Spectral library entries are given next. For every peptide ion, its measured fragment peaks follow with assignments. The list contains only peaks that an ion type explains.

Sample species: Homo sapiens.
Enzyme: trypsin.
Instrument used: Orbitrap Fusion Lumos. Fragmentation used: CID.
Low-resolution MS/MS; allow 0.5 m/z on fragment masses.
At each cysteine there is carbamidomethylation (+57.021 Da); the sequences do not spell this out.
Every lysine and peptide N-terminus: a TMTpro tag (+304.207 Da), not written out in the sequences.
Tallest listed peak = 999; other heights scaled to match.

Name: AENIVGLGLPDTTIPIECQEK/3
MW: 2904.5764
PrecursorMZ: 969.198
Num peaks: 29
451.28 56 y1
586.29 118 b9^2
604.39 251 y7^2
732.42 88 b4
742.76 145 b12^2
753.22 100 y10-H2O^2 or y10-NH3^2
784.35 118 b13-H2O^2
793.59 42 b13^2
831.41 109 b5
832.25 60 b5+i
840.94 857 b14-H2O^2
850.11 46 b14^2
867.90 346 y12^2
888.44 44 b6
924.38 74 y13^2
952.86 101 y14^2
997.27 60 y5
1001.53 147 b7
1037.90 85 y16^2
1058.40 57 b8
1171.82 676 b9
1207.58 999 y7
1208.54 180 y7+i
1320.65 47 y8
1421.58 41 y9
1698.84 165 b14
1699.70 50 b14+i
1734.68 105 y12
1735.82 41 y12+i
Assignment confidence: 99%

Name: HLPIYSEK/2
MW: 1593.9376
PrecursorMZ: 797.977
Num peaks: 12
414.15 166 a1
442.15 999 b1
443.01 329 b1+i
451.35 231 y1
527.37 266 a2
555.22 975 b2
830.20 218 y4
831.06 143 y4+i
928.43 49 b5
1040.45 988 y6
1144.58 79 b7
1153.51 321 y7
Assignment confidence: 90%

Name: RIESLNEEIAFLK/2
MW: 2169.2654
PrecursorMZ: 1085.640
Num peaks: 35
451.31 595 y1
564.45 390 y2
638.22 107 b8^2
675.28 59 a3
694.86 76 b9^2
703.30 266 b3
711.38 508 y3
730.24 199 b10^2
782.47 430 y4
783.42 106 y4+i
803.78 105 b11^2
860.69 83 b12^2
895.36 323 y5
1017.54 100 b6
1024.49 188 y6
1025.54 68 y6+i
1076.84 468 precursor-H2O^2
1146.57 283 b7
1153.51 67 y7
1247.61 59 a8
1275.64 541 b8
1276.84 60 b8+i
1388.73 470 b9
1431.75 165 a10
1459.66 639 b10
1460.64 87 b10+i
1467.78 305 y10
1468.67 79 y10+i
1578.73 140 y11-H2O or a11
1596.96 80 y11
1606.74 679 b11
1607.71 108 b11+i
1691.82 244 y12-H2O or a12
1719.84 999 b12
1720.82 210 b12+i
Assignment confidence: 99%

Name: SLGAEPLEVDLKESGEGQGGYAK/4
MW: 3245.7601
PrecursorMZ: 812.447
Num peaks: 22
451.22 496 y1
452.25 95 y1+i
492.79 100 y7^2
522.30 999 y2
523.27 178 y2+i
585.85 97 y9^2
600.79 186 b9^2
685.27 244 y3
686.19 83 y3+i
714.98 99 b11^2
742.35 238 y4
743.34 54 y4+i
762.25 241 b5
763.37 104 b5+i
799.37 431 y5
800.34 98 y5+i
931.26 748 b12^2
995.76 554 b13^2
1039.14 278 b14^2
1067.71 196 b15^2
1101.39 59 b8
1132.33 413 b16^2
Assignment confidence: 99%

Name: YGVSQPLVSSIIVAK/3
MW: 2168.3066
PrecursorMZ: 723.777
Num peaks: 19
451.30 669 y1
452.33 44 y1+i
504.40 42 y2-H2O
522.29 434 y2
523.26 26 y2+i
525.30 17 b2
574.88 203 b8^2
603.42 32 y3-H2O
618.31 94 b9^2
621.44 282 y3
624.24 23 b3
652.69 86 b10-H2O^2
709.41 979 b11-H2O^2
734.44 290 y4
735.45 40 y4+i
774.95 699 b12^2
824.46 999 b13^2
860.05 902 b14^2
1148.52 45 b8
Assignment confidence: 99%